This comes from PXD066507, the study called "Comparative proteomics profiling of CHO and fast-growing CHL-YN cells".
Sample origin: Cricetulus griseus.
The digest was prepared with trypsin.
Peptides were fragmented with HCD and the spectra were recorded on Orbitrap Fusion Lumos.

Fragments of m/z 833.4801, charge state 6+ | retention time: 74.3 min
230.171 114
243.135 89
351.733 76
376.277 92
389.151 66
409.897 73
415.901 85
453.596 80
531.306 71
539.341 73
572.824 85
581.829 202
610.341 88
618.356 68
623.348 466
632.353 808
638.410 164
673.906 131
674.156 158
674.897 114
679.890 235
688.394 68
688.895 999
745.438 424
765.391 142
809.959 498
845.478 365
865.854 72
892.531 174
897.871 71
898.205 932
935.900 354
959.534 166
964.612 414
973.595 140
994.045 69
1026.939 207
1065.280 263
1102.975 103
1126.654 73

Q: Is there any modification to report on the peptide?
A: Yes, the following: a TMT 6/10/11-plex tag on the N-terminus, a TMT 6/10/11-plex tag on K1, carbamidomethylation on C16, a TMT 6/10/11-plex tag on K26 and a TMT 6/10/11-plex tag on K37.

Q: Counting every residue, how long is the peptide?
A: Peptide length = 37 residues.

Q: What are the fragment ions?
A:
  376.277 y1 +K[TMT6plex]
  539.341 y2 +Y
  638.410 y3 +V
  964.612 y12++
  865.854 y18+++
  898.205 y19+++ +P
  935.900 y20+++ +L
  973.595 y21+++ +I
  1026.939 y22+++ +C[Carbamidomethyl]
  1065.280 y23+++ +D
  1102.975 y24+++ +L
  1126.654 y25+++ +A
  351.733 b2++ +[TMT6plex]-K[TMT6plex]D
  531.306 b7++
  581.829 b8++ +T
  632.353 b9++ +T
  688.895 b10++ +L
  745.438 b11++ +L
  809.959 b12++ +E
  845.478 b13++ +A
  959.534 b15++ +LD
  572.824 b8-H2O++
  623.348 b9-H2O++
  679.890 b10-H2O++
  243.135 int. LE
  389.151 int. LDC[Carbamidomethyl]
  230.171 tag ion

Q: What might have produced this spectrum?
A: [TMT6plex]-K[TMT6plex]DGSASGTTLLEALDC[Carbamidomethyl]ILPPTRPTDK[TMT6plex]PLRLPLQDVYK[TMT6plex] [99%]